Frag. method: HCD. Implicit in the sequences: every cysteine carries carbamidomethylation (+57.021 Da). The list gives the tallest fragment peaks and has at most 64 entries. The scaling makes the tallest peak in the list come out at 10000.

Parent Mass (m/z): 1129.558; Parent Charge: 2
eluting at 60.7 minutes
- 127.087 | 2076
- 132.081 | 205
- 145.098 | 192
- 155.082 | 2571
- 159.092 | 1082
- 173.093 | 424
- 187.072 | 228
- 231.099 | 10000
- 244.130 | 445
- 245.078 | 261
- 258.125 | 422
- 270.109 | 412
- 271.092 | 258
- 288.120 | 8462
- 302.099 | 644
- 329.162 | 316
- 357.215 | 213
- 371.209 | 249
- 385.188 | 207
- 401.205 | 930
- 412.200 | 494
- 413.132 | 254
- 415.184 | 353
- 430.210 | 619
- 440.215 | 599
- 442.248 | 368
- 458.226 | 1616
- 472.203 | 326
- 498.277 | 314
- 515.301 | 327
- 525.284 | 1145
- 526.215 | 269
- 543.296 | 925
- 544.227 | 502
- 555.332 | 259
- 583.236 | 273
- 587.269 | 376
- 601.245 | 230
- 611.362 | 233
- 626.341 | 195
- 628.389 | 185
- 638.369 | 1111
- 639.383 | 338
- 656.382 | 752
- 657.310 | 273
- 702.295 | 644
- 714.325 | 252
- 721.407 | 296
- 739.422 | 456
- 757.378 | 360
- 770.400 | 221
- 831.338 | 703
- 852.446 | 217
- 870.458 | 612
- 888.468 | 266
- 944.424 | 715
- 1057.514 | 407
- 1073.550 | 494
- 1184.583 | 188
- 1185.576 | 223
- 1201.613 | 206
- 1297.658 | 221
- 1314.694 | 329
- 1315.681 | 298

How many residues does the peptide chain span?
The peptide has 21 residues.

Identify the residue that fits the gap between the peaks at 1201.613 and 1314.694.
Observed difference: 113.081. Matching residue: leucine or isoleucine (L/I). Residue mass: 113.084.

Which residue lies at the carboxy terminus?
The residue is aspartate (D).

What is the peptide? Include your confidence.
TAAWLLTMNAQLLEDEGLGPD
ID confidence: high, 99%
Also possible: -

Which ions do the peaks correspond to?
y2+ at 231.099; y3+ at 288.120; b2-H2O+ at 155.082; y5+ at 458.226; b5-H2O+ at 525.284; b6-H2O+ at 638.369; W immonium at 159.092; y4+ at 401.205; b5+ at 543.296; b6+ at 656.382; y9+ at 944.424; y8+ at 831.338; DEG internal at 302.099; y7+ at 702.295; b4+ at 430.210; b8-H2O+ at 870.458; y5-H2O+ at 440.215; b10+ at 1073.550; b4-H2O+ at 412.200; b7-H2O+ at 739.422; b3+ at 244.130; b2+ at 173.093; AW internal at 258.125; y3-H2O+ at 270.109; y10+ at 1057.514; y6+ at 587.269; AAWL internal at 442.248; DEGL internal at 415.184; b12+ at 1314.694; a5+ at 515.301; AAW internal at 329.162; b8+ at 888.468; ED internal at 245.078; AWL internal at 371.209; EG internal at 187.072; y11+ at 1185.576; b12-NH3+ at 1297.658; b11+ at 1201.613; a2+ at 145.098; b11-NH3+ at 1184.583

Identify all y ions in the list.
y2, y3, y4, y5, y6, y7, y8, y9, y10 and y11.

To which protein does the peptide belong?
Disabled homolog 2-interacting protein (DAB2IP, Q5VWQ8), residues 1002 to 1022.

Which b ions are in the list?
b2, b3, b4, b5, b6, b8, b10, b11 and b12.

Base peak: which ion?
At m/z 231.099: y2+, corresponding to the last 2 residues (PD), charge 1+.